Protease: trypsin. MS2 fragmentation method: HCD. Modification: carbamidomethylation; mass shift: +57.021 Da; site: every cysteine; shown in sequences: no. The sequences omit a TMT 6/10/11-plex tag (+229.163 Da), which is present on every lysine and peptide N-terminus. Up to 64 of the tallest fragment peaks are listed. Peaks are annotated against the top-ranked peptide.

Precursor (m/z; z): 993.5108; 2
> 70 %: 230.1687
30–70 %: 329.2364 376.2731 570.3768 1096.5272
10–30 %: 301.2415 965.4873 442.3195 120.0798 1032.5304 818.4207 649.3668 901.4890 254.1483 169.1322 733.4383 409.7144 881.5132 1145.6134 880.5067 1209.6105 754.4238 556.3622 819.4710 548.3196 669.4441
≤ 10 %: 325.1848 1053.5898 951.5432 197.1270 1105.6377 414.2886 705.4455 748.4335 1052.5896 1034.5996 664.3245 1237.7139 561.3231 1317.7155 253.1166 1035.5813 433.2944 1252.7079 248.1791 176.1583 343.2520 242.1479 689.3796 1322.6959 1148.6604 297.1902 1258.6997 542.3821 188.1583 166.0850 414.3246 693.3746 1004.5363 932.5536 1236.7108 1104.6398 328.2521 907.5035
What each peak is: 166.0850 [y1 +F], 253.1166 [y2 +S], 664.3245 [y7], 343.2520 [b1 +L], 414.2886 [b2 +A], 561.3231 [b3 +M[Oxidation]], 689.3796 [b4 +Q], 818.4207 [b5 +E], 965.4873 [b6 +F], 1096.5272 [b7 +M], 1209.6105 [b8 +I], 1322.6959 [b9 +L], 754.4238 [b5-CH4SO], 901.4890 [b6-CH4SO], 1032.5304 [b7-CH4SO], 1145.6134 [b8-CH4SO], 1258.6997 [b9-CH4SO], 120.0798 [Imm-F], 230.1687 [whole tag]
Leading candidate: LAM[Oxidation]QEFMILPVGASSF
Confidence: firm
Molecular formula: C88[13C]4H145N18[15N]O25S2 | Mass error: -6.8 ppm | Explained intensity: 39% | Cleavages seen: 11 of 15 | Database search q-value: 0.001 | Precursor neutral mass: 1985.007 Da | Termini: one end was not made by the enzyme | Order not fixed by the main ion series: P10-S14